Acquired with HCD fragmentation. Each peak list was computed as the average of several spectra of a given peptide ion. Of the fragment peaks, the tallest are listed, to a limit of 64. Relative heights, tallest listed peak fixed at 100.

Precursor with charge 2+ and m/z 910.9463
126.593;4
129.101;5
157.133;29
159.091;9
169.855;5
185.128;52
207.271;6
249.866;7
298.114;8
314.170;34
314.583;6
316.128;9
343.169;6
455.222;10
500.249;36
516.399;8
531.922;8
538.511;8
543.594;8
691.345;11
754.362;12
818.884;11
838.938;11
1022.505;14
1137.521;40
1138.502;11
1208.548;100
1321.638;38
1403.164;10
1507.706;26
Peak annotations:
y8+: 1137.521
y9+: 1208.548
y10+: 1321.638
y11+: 1507.706
y11++: 754.362
y12++: 818.884
b2+: 185.128
b3+: 314.170
b4+: 500.249
a2+: 157.133
EW-H2O internal: 298.114
EW internal: 316.128
immonium W: 159.091
Peptide matches:
* ALEWLADIWWDDK(+15.99)K(+15.99) - 90%
Elemental formula: C86H121N19O25; Monoisotopic mass: 1819.8781 Da; Residues the ladder does not order: A1-L2, D7-K14